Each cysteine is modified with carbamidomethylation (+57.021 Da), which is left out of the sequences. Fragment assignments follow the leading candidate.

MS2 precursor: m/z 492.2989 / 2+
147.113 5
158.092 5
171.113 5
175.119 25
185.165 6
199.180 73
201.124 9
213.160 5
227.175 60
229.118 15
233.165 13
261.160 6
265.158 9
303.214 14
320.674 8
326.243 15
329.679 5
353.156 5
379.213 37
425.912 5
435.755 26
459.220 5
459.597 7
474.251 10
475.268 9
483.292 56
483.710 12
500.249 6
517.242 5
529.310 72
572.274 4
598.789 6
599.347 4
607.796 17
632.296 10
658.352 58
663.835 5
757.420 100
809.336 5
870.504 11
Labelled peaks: {"y(1)": 175.12, "y(2)": 303.21, "y(4)": 529.31, "y(4)++": 265.16, "y(5)": 658.35, "y(5)++": 329.68, "y(6)": 757.42, "y(6)++": 379.21, "y(7)": 870.50, "y(7)++": 435.76, "b(2)": 227.18, "b(3)": 326.24, "y(1)-NH3": 158.09, "y(5)-H2O++": 320.67, "a(2)": 199.18, "prec-H2O++": 483.29, "int(LV-CO)": 185.17, "int(VE-CO)": 201.12, "int(LV)": 213.16, "int(VE)": 229.12}
Peptide call: LLVEPEKR
ID confidence: very strong
Formula: C44H78N12O13 | Precursor mass error: +2.1 ppm | Share of listed intensity explained: 81% | Organism: Toxoplasma gondii | Precursor neutral mass: 982.583 Da | Residues whose order the peaks leave open: P5-E6

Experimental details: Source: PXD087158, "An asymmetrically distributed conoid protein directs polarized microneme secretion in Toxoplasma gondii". Source organism: Toxoplasma gondii ME49. Proximity-labelling proteomics in Toxoplasma gondii to map protein neighbourhoods of the inner conoid. CF5-TurboID samples were compared with cytosolic TurboID controls, and N- and C-terminal ICAT TurboID fusions were compared with matching controls, with two to three biological replicates each. Biotinylated proteins enriched on streptavidin magnetic beads, separated by SDS-PAGE, in-gel reduced, alkylated and trypsin-digested; peptides analysed by LC-MS/MS on Orbitrap Astral and Orbitrap Eclipse. Sample details: extract: streptavidin enrichment of biotinylated proteins, in-gel tryptic digest. Proteolytic enzyme: trypsin.